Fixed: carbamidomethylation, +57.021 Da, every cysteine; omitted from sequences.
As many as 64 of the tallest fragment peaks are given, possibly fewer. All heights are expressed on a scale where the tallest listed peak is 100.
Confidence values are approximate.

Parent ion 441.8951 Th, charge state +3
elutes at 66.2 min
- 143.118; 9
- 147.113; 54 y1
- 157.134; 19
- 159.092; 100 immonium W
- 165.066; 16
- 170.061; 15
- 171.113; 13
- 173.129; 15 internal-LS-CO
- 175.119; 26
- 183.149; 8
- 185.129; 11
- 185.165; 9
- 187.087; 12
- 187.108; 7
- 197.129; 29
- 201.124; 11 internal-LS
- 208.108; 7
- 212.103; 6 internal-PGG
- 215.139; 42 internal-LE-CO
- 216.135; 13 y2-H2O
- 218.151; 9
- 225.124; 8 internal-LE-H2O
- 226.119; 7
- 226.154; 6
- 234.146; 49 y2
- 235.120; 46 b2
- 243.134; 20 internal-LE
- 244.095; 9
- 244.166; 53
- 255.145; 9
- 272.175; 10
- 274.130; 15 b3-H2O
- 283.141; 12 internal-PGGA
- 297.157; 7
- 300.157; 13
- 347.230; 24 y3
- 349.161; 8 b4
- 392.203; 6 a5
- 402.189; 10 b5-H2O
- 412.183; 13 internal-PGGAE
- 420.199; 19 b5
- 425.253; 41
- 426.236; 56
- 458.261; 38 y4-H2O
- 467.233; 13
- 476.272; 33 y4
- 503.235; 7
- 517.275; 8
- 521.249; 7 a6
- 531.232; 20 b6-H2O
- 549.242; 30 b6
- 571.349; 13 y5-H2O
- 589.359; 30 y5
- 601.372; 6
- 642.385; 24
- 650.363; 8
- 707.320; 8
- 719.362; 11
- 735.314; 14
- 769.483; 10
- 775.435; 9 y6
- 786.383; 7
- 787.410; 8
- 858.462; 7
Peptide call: HPGGAEWLELSK
Probability: 0.99
Mods: none
Molecular formula: C60H90N16O18
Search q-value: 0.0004
Organism: Bombyx mori

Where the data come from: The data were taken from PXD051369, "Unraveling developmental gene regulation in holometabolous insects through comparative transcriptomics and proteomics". Species: Bombyx mori. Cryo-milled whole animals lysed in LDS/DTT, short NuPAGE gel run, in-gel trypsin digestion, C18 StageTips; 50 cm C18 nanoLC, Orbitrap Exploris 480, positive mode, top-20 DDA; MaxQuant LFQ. Sample details: material: whole animal; time: pupa, day 3 post-pupation; stage: pupa. Protease for the digest: trypsin. Mass spectrometer: Orbitrap Exploris 480. Fragmentation method: HCD.